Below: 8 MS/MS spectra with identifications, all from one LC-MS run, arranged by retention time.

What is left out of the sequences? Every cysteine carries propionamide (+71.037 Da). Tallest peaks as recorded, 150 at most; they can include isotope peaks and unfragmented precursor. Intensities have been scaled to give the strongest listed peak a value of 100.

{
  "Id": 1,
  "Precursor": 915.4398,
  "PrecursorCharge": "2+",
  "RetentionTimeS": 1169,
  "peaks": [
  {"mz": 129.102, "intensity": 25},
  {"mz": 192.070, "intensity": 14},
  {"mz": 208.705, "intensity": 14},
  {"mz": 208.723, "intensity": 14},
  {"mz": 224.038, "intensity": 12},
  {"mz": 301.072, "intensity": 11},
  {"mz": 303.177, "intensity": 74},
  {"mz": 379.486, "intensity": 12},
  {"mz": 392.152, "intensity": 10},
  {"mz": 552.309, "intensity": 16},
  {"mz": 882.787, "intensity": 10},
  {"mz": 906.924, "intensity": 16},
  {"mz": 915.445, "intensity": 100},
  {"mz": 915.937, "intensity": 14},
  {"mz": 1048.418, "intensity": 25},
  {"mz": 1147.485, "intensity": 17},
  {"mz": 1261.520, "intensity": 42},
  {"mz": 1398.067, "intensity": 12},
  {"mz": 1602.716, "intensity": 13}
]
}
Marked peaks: 303.18 = y2; 1048.42 = y9; 1147.49 = y10; 1261.52 = y11; 1602.72 = y14; 552.31 = b5-NH3; 906.92 = parent-NH3²⁺
Ranked matches:
1. KVNNLNVEENNSGDQR (prob. 0.90)
PTMs: none
Calculated monoisotopic mass: 1828.8664 Da
Mass error: -0.7 ppm

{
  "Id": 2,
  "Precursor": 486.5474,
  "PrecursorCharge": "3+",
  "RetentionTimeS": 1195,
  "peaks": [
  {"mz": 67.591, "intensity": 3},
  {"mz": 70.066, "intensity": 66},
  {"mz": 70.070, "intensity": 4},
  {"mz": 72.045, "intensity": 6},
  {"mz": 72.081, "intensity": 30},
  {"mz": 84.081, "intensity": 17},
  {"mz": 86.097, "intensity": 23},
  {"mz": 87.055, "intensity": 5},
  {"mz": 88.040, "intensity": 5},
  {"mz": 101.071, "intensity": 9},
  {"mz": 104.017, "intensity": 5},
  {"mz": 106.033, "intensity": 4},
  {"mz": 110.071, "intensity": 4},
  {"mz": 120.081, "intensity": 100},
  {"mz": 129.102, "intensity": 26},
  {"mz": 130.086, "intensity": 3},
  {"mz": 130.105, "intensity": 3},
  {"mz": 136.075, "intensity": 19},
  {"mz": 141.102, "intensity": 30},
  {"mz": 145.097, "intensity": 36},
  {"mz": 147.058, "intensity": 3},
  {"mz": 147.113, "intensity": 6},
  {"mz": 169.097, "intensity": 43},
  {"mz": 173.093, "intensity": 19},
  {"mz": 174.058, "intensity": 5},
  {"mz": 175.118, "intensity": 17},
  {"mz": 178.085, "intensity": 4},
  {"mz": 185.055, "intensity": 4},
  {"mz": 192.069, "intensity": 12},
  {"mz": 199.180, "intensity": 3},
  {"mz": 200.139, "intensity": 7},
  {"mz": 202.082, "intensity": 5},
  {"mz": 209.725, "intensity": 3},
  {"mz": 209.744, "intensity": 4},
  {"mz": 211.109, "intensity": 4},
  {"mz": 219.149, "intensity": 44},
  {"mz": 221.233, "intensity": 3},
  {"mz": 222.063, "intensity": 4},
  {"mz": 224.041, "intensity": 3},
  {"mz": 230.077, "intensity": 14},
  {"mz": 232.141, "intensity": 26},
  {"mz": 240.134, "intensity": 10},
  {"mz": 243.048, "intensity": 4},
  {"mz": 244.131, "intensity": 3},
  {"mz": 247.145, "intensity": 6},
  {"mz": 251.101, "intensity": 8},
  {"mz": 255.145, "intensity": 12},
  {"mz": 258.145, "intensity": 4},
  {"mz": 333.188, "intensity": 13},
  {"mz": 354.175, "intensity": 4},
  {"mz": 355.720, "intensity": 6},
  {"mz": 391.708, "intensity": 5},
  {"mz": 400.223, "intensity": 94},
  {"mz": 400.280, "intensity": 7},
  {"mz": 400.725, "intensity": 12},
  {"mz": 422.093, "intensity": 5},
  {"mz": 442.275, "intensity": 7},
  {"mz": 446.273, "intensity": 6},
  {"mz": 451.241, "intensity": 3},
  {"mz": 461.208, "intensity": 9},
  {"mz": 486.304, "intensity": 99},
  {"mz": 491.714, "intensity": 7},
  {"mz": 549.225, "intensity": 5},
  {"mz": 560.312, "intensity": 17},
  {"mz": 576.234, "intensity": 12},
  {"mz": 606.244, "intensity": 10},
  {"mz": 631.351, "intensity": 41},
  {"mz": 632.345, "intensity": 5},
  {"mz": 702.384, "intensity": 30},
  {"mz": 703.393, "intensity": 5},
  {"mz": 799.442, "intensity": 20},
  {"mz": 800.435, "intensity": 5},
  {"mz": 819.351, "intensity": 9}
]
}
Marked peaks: 175.12 = y1; 232.14 = y2; 461.21 = y4; 576.23 = y5; 819.35 = y7; 491.71 = y8²⁺; 549.23 = y9²⁺; 606.24 = y10²⁺; 247.15 = b2; 219.15 = a2; 333.19 = a3; 72.08 = immonium V; 84.08 = immonium K-NH3; 87.06 = immonium N; 88.04 = immonium D; 120.08 = immonium F; 136.08 = immonium Y
Ranked matches:
1. FVNDYDKDNDGR (prob. 0.99)
PTMs: none
Calculated monoisotopic mass: 1456.6219 Da
Mass error: -1.0 ppm
Likely also present: TAPAANLASR [z=2] - 173.09 = b2; 446.27 = y4; 560.31 = y5; 631.35 = y6; 702.38 = y7; 799.44 = y8

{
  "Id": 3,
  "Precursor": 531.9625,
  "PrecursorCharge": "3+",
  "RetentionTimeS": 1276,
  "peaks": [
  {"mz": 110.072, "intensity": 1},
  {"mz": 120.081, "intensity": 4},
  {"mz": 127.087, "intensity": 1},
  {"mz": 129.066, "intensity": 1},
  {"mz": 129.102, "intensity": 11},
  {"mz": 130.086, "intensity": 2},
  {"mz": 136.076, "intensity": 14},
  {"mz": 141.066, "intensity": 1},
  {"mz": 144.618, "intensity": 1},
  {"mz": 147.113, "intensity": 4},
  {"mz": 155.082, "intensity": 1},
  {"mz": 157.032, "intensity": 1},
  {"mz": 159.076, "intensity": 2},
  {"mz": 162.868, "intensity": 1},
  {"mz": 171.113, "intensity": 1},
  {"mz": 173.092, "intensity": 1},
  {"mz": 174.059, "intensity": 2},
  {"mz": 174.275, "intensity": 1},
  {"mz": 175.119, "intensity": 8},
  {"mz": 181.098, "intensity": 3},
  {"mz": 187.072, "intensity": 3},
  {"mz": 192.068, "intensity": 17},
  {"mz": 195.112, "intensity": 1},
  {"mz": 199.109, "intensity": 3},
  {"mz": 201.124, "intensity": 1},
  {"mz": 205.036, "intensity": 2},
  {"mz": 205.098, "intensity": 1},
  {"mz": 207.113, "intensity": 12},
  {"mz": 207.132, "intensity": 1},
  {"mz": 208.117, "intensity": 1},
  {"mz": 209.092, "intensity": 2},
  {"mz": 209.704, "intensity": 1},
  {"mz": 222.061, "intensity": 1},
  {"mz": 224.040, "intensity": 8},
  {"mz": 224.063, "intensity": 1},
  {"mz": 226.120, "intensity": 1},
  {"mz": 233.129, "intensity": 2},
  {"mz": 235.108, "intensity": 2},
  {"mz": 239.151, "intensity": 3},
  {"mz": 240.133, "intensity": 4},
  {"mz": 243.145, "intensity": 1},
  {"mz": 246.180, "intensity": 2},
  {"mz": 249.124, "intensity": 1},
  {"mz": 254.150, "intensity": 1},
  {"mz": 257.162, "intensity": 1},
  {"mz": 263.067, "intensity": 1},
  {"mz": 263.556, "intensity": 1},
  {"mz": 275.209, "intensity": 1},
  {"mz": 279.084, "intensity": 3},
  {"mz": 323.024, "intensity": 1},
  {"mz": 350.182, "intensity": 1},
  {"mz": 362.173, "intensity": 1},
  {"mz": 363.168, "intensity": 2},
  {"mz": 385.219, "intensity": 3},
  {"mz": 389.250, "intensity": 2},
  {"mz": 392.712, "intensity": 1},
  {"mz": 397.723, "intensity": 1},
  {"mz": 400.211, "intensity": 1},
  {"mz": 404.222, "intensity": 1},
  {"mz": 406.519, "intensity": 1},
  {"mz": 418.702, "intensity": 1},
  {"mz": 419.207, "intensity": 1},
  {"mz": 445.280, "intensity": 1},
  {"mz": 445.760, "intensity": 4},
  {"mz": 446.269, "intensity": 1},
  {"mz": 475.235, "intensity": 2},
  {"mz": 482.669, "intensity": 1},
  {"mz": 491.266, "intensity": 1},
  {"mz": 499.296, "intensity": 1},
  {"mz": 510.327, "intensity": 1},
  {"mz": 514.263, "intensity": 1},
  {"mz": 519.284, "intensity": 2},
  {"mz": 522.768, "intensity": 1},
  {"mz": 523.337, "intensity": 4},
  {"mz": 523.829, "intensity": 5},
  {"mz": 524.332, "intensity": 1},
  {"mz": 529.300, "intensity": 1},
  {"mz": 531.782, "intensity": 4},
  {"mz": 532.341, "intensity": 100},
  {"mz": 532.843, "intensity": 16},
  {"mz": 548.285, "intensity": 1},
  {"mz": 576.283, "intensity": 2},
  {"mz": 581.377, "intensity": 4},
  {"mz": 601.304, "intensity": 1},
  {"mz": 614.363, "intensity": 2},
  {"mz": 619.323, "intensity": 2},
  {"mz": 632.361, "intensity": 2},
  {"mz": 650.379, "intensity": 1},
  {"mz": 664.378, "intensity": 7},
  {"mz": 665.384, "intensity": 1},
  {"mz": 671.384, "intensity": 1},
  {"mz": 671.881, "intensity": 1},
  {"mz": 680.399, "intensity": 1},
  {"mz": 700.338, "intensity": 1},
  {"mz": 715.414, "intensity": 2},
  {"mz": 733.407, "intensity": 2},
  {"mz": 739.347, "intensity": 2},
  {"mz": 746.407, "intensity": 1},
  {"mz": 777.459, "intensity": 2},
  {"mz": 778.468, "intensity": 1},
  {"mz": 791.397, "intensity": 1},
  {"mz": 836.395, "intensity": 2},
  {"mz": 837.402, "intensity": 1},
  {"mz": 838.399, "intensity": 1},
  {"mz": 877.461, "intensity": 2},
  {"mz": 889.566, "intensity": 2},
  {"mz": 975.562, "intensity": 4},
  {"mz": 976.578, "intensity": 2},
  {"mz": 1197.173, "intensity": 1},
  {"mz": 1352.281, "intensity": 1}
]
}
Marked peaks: 147.11 = y1; 275.21 = y2; 389.25 = y3; 664.38 = y5; 777.46 = y6; 975.56 = y8; 680.40 = y11²⁺; 235.11 = b2; 363.17 = b3; 491.27 = b4; 619.32 = b5; 129.10 = y1-H2O; 130.09 = y1-NH3; 671.38 = y11-H2O²⁺; 671.88 = y11-NH3²⁺; 601.30 = b5-H2O; 350.18 = b6-NH3²⁺; 400.21 = b7-H2O²⁺; 207.11 = a2; 385.22 = QKQ internal; 548.29 = YQKQ internal; 120.08 = immonium F; 136.08 = immonium Y; 208.12 = a2 iso1; 665.38 = y5 iso1; 778.47 = y6 iso1
Ranked matches:
1. AYQKQPTIFQNKK (prob. 0.99)
PTMs: none
Calculated monoisotopic mass: 1592.8675 Da
Mass error: -1.1 ppm

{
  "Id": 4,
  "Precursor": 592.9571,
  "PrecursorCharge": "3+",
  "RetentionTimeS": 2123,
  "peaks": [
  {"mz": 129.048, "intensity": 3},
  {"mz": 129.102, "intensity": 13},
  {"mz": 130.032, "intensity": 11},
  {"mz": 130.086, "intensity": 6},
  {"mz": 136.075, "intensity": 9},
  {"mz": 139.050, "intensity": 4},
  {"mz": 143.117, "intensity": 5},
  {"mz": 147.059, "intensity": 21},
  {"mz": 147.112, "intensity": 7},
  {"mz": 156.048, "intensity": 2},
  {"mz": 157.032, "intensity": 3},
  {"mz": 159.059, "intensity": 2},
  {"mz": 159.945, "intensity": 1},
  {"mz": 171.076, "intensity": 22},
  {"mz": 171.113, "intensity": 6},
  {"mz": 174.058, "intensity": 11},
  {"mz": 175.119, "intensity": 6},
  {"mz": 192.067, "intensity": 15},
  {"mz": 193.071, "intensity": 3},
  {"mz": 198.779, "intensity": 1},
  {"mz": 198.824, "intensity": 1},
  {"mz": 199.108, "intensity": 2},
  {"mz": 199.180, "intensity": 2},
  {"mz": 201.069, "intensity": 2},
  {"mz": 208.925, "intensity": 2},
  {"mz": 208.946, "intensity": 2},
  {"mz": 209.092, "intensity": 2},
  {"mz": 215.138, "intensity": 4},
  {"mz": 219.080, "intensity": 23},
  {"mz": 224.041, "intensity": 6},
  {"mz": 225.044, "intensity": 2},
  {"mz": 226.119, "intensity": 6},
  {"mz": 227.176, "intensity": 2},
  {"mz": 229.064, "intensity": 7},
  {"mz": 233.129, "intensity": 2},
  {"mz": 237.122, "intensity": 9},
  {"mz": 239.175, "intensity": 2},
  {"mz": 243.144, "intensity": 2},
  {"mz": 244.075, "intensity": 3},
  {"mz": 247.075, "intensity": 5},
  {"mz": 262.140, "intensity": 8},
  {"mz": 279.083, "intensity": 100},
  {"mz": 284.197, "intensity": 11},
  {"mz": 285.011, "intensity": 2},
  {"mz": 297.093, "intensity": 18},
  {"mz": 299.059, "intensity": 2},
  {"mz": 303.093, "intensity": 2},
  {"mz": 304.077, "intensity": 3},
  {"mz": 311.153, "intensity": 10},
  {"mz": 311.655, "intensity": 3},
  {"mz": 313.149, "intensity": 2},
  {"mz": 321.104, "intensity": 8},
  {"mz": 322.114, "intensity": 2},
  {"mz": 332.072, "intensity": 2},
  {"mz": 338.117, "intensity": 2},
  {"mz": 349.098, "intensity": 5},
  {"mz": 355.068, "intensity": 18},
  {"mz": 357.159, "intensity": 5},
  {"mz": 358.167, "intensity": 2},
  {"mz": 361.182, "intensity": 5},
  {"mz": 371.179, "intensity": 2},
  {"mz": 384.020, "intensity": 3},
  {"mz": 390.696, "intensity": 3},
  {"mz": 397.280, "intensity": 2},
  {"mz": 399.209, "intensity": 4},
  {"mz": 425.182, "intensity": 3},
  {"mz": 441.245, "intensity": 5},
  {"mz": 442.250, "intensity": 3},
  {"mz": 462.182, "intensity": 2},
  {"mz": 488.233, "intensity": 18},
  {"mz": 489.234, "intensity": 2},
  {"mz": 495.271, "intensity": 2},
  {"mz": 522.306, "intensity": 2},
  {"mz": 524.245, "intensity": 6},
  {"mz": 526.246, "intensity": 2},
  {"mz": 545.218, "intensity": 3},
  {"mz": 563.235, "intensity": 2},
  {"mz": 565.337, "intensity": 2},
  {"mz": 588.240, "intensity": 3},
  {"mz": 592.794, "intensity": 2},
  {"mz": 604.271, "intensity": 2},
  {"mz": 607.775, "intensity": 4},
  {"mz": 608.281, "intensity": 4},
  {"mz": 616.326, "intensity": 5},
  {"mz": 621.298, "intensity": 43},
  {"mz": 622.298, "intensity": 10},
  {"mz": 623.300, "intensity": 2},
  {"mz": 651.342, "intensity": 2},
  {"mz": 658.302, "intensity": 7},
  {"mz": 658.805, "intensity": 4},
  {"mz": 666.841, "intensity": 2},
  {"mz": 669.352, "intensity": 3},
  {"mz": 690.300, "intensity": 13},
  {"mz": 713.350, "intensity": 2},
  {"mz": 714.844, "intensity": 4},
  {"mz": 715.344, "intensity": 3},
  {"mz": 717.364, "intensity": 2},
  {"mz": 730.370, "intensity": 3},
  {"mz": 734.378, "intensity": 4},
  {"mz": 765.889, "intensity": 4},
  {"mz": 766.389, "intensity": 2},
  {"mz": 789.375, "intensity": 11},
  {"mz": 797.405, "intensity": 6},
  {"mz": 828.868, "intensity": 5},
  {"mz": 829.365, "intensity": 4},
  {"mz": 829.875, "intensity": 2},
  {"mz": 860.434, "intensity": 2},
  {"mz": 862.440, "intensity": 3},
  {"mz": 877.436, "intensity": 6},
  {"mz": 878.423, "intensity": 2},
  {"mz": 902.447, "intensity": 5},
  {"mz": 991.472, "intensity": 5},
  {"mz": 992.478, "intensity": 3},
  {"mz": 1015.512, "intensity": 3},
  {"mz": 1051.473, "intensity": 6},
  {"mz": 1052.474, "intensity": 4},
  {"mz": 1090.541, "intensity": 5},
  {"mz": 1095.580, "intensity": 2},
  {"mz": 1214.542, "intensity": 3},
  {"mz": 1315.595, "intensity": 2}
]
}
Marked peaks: 175.12 = y1; 361.18 = y3; 524.25 = y4; 621.30 = y5; 311.15 = y5²⁺; 734.38 = y6; 862.44 = y7; 991.47 = y8; 1090.54 = y9; 666.84 = y11²⁺; 717.36 = y12²⁺; 765.89 = y13²⁺; 247.08 = b2; 604.27 = y5-NH3; 229.06 = b2-H2O; 219.08 = a2; 313.15 = PTN internal; 441.25 = PTNK internal; 669.35 = PTNKVE internal; 136.08 = immonium Y; 311.66 = y5²⁺ iso1; 442.25 = PTNK internal iso1; 622.30 = y5 iso1; 623.30 = y5 iso2; 766.39 = y13²⁺ iso1; 992.48 = y8 iso1
Ranked matches:
1. DMPTNKVEQIPYGER (prob. 0.99)
PTMs: none
Calculated monoisotopic mass: 1775.8512 Da
Mass error: -1.0 ppm

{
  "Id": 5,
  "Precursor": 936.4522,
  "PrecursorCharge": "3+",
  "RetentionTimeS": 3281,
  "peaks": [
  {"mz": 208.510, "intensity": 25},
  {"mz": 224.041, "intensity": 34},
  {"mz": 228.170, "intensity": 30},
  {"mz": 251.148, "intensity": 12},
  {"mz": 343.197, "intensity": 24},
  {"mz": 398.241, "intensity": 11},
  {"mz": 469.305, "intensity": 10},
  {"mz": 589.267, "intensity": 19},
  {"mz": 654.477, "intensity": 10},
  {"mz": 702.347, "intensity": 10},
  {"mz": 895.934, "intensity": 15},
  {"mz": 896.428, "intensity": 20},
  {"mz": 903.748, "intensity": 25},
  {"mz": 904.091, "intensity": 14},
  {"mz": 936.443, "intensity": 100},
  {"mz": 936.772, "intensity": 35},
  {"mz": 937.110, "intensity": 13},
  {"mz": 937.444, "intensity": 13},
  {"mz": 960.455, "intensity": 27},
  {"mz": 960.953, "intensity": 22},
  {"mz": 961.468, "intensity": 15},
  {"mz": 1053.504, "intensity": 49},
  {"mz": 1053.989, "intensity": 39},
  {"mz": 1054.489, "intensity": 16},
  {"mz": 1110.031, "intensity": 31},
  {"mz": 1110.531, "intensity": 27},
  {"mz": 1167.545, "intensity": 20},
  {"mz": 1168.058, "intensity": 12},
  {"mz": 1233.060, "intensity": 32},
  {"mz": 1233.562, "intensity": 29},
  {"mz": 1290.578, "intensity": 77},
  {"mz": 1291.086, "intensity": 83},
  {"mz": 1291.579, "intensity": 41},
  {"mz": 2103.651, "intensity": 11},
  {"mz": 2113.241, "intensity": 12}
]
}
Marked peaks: 895.93 = y14²⁺; 960.46 = y15²⁺; 1053.50 = y16²⁺; 1110.03 = y17²⁺; 1167.55 = y18²⁺; 1233.06 = y19²⁺; 1290.58 = y20²⁺; 228.17 = b2; 343.20 = b3; 589.27 = b5; 702.35 = b6; 936.44 = parent³⁺; 896.43 = y14²⁺ iso1; 936.77 = parent³⁺ iso1; 937.11 = parent³⁺ iso2; 937.44 = parent³⁺ iso3; 960.95 = y15²⁺ iso1; 1110.53 = y17²⁺ iso1; 1233.56 = y19²⁺ iso1; 1291.09 = y20²⁺ iso1; 1291.58 = y20²⁺ iso2
Ranked matches:
1. VKDMDLWEQQEEERITTMQLER (prob. 0.90)
PTMs: none
Calculated monoisotopic mass: 2806.3266 Da
Mass error: +2.9 ppm

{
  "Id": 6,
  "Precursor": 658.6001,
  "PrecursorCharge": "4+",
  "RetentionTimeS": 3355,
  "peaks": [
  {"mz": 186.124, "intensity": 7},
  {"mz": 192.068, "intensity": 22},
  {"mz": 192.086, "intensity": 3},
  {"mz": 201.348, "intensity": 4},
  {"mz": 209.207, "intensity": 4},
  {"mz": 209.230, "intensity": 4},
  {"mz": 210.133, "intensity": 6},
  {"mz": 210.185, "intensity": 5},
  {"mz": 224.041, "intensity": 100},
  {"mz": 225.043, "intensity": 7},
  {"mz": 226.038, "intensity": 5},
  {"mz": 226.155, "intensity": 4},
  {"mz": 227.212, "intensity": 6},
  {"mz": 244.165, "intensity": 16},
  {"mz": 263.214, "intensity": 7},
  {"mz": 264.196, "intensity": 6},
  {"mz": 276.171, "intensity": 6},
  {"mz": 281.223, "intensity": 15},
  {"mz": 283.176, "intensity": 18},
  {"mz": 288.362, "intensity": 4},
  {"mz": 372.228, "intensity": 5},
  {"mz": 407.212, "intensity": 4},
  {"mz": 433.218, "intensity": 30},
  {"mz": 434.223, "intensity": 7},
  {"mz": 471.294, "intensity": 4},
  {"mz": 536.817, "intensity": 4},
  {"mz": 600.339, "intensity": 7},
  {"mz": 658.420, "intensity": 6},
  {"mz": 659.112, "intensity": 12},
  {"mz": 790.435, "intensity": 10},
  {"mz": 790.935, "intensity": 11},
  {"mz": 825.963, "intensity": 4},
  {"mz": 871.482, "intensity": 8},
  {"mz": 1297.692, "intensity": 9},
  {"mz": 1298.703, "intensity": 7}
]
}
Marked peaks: 244.17 = y2; 372.23 = y4; 471.29 = y5; 600.34 = y6; 871.48 = y9; 1297.69 = y13; 790.44 = y16²⁺; 825.96 = y17²⁺; 276.17 = b2; 407.21 = b3; 226.16 = y2-H2O; 283.18 = PGK internal; 790.94 = y16²⁺ iso1; 1298.70 = y13 iso1
Ranked matches:
1. FKMPSFGVSAPGKPSLEASLEVGAPK (prob. 0.90)
PTMs: none
Calculated monoisotopic mass: 2630.3778 Da
Mass error: -2.5 ppm

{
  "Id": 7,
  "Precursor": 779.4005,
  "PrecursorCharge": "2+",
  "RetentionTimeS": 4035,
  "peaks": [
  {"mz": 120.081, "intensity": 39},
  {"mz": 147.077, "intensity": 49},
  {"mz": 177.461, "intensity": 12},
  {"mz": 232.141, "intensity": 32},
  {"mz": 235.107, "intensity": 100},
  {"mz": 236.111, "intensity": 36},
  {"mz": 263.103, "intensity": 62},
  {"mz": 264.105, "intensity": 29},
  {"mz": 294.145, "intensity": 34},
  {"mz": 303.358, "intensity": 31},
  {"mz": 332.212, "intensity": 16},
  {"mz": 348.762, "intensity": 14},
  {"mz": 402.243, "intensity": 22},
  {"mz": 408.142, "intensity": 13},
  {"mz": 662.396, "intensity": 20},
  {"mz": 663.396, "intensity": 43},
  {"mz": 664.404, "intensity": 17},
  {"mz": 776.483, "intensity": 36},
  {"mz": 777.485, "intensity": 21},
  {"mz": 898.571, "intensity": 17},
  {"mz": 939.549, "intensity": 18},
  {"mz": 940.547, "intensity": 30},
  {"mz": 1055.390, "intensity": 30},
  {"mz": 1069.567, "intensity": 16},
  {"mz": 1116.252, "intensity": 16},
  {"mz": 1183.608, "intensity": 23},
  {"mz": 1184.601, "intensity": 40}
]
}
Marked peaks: 232.14 = y2; 402.24 = y4; 662.40 = y6; 263.10 = b2; 235.11 = a2; 408.14 = DEY internal; 120.08 = immonium F; 236.11 = a2 iso1
Ranked matches:
1. DFLDEYIFLAVGR (prob. 0.90)
PTMs: none
Calculated monoisotopic mass: 1556.7875 Da
Mass error: -0.7 ppm

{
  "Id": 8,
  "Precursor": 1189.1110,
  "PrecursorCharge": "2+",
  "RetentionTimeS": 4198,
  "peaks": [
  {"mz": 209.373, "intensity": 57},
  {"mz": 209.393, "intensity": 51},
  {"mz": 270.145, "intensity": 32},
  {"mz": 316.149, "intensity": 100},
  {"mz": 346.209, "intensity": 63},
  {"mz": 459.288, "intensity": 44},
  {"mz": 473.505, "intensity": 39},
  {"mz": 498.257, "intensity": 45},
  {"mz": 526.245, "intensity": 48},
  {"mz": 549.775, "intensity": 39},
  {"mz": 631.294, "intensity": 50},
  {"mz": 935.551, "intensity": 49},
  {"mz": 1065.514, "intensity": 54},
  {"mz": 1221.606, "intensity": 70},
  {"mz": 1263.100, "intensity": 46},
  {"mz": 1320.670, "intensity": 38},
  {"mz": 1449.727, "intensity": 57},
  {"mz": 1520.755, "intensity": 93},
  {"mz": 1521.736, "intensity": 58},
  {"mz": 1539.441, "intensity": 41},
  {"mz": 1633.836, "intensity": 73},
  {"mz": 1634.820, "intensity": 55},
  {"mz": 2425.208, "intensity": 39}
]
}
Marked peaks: 1221.61 = y10; 1320.67 = y11; 1449.73 = y12; 1520.76 = y13; 1633.84 = y14; 316.15 = b3; 631.29 = b6; 526.25 = b5-H2O
Ranked matches:
1. SLDLDSIIAEVKAQYEDIAQR (prob. 0.90)
PTMs: none
Calculated monoisotopic mass: 2376.2173 Da
Mass error: -4.1 ppm

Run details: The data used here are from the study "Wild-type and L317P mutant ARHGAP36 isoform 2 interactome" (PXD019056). The sample material stems from Mus musculus. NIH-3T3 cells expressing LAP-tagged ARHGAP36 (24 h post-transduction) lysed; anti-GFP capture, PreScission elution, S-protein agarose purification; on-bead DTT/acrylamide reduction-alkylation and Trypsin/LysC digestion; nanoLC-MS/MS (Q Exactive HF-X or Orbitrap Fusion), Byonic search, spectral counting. The sample: strain: NIH-3T3; material: fibroblast cells; treatment: retroviral transduction of ARHGAP36-LAP; time: 24 hours after transduction; medium: DMEM with 10% calf serum; extract: LAP tandem affinity purification (anti-GFP and S-protein beads), on-bead digest. Digestion: trypsin.